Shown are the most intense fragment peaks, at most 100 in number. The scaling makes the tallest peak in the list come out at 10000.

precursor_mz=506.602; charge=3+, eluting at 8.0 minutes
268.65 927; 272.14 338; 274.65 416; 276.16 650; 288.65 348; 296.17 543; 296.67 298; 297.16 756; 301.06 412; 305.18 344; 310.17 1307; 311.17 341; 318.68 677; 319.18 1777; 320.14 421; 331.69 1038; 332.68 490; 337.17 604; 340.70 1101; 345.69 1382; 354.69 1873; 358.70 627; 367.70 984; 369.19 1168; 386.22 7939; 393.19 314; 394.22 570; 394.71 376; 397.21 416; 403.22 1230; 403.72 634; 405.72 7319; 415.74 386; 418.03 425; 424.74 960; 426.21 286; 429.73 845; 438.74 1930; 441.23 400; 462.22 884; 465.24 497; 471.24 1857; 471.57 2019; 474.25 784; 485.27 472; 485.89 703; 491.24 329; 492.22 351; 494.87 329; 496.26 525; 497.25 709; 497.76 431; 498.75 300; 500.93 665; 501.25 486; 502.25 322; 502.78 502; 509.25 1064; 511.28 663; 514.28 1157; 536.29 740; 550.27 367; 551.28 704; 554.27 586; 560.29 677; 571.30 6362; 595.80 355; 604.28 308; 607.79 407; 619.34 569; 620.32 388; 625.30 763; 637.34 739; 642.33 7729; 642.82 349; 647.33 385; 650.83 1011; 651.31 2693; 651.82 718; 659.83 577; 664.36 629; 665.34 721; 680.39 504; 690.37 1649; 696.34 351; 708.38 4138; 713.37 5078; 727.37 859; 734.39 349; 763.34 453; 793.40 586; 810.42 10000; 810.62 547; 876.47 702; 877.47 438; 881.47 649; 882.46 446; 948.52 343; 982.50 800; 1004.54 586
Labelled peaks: y3 (386.22); y4 (514.28); y5 (571.30); y6 (642.33); y7 (713.37); y8 (810.42); y8^2+ (405.72); y9 (881.47); y9^2+ (441.23); y10 (982.50); y11^2+ (560.29); y12^2+ (595.80); y13^2+ (659.83); b5 (536.29); b5^2+ (268.65); b6 (637.34); b6^2+ (319.18); b7 (708.38); b7^2+ (354.69); b8^2+ (403.22); b9 (876.47); b9^2+ (438.74); b10^2+ (474.25); b11 (1004.54); b11^2+ (502.78); y2-NH3 (272.14); y3-NH3 (369.19); y4-NH3 (497.25); y5-NH3 (554.27); y6-NH3 (625.30); y7-NH3 (696.34); y8-NH3 (793.40); y8-NH3^2+ (397.21); y11-H2O^2+ (551.28); y13-H2O^2+ (650.83); y13-NH3^2+ (651.31); b3-NH3 (311.17); b6-H2O (619.34); b6-NH3 (620.32); b6-H2O^2+ (310.17); b7-H2O (690.37); b7-H2O^2+ (345.69); b8-H2O^2+ (394.22); b8-NH3^2+ (394.71); b9-H2O^2+ (429.73); a7 (680.39); prec-NH3^3+ (500.93)
Rank 1: AKQAHTAPAAGQPNR - 99%
Calculated monoisotopic mass: 1516.7859 Da
Organism: Myxococcus xanthus
Neutral mass: 1516.784 Da
Residues the ladder does not order: A1-K2, P13-R15

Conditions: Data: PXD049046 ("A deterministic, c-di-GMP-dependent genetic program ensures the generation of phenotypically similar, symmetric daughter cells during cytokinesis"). Organism: Myxococcus xanthus. The peptides come from proteins digested with trypsin. Spectra were acquired by HCD fragmentation; the instrument was Orbitrap Exploris 480.